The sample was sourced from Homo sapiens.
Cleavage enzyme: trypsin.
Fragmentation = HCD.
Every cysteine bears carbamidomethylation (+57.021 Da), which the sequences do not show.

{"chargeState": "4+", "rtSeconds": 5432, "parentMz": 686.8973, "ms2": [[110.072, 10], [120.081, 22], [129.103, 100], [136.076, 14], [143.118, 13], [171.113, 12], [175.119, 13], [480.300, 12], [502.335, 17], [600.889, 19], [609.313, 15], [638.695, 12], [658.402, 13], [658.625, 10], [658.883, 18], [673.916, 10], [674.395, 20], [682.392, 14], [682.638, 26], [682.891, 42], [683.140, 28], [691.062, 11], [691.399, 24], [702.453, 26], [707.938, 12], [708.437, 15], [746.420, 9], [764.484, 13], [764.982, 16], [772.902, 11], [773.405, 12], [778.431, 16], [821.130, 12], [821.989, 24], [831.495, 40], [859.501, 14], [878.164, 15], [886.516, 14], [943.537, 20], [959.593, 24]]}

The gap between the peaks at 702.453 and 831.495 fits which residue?
Observed 129.042, residue mass 129.043, matched to glutamate (E).

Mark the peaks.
{"682.89": "parent-NH3⁴⁺ 13C", "831.50": "y7", "683.14": "parent-NH3⁴⁺ 13C2", "682.64": "parent-NH3⁴⁺", "702.45": "y6", "959.59": "y8", "821.99": "y14²⁺", "691.40": "y18³⁺ 13C", "120.08": "immonium F", "943.54": "y16²⁺", "674.40": "b6", "600.89": "y10²⁺", "502.34": "y4", "778.43": "y20³⁺", "764.98": "y13²⁺ 13C", "609.31": "b11²⁺", "708.44": "y12²⁺ 13C", "886.52": "y15²⁺", "682.39": "parent-H2O⁴⁺", "859.50": "b8", "143.12": "a2", "175.12": "y1", "764.48": "y13²⁺", "658.40": "y11²⁺", "638.70": "b17³⁺", "707.94": "y12²⁺", "480.30": "y8²⁺", "171.11": "b2", "773.41": "b14²⁺ 13C", "821.13": "y21³⁺", "691.06": "y18³⁺", "772.90": "b14²⁺", "658.63": "y23⁴⁺"}

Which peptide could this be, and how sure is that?
1) LGLKFDGKNEDLVDKIKESLTLLR (confidence 99%)